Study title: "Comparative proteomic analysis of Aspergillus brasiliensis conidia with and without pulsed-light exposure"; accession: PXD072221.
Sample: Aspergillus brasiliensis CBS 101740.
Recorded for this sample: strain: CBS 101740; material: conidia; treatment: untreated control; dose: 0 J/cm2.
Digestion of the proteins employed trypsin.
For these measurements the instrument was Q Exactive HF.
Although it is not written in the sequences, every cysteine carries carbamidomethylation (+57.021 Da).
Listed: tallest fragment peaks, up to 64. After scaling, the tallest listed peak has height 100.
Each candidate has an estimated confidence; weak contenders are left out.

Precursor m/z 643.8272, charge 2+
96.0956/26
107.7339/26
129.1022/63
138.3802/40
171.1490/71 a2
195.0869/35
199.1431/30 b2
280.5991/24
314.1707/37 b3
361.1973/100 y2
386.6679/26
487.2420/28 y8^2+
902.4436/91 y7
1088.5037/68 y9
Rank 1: VVDAPSNKDWR
Estimated confidence: 0.90
Also possible: nothing close
Modifications: none
Formula: C56H87N17O18
Mass error: -1.3 ppm
Explained intensity: 64%
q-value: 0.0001
Protein: Glyceraldehyde-3-phosphate dehydrogenase (ASPBRDRAFT_196232, A0A1L9UKG1)
Location: 186-196
Organism: Aspergillus brasiliensis
Measured neutral mass: 1285.640 Da
Order taken from the database: P5-D9, W10-R11